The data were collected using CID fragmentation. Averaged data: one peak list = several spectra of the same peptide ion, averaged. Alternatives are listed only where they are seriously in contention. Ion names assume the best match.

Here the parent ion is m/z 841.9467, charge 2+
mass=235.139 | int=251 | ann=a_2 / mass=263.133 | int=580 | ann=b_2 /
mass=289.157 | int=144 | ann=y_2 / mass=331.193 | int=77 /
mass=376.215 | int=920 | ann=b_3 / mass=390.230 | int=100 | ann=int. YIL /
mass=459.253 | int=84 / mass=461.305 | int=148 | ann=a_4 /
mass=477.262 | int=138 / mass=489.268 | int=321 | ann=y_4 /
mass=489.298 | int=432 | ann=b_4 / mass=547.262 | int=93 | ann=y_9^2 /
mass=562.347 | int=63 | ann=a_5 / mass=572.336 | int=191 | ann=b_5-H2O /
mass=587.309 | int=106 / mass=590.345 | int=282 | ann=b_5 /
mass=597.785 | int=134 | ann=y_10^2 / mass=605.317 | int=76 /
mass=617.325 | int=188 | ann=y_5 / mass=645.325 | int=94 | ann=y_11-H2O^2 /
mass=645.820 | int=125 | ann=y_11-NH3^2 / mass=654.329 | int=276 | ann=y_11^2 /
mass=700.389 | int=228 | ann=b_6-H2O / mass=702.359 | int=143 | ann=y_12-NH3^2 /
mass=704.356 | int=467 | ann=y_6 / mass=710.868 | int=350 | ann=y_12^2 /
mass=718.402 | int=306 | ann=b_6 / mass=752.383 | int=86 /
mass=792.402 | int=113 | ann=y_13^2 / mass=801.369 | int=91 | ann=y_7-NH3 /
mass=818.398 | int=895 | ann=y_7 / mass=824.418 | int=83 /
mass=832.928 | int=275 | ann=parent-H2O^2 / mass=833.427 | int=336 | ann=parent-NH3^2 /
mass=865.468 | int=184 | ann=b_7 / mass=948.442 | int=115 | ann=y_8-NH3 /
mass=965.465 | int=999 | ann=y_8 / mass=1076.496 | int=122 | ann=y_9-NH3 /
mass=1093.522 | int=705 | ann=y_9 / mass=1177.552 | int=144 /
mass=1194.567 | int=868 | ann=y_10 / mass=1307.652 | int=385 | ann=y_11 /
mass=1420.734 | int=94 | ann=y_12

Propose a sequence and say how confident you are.
VYILTQFNSQSLNR 99%

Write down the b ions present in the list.
b2, b3, b4, b5, b6 and b7.

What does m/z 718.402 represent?
At m/z 718.402: b_6, corresponding to the first 6 residues (VYILTQ), charge 1+.

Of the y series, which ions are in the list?
y2, y4, y5, y6, y7, y8, y9, y10, y11, y12 and y13.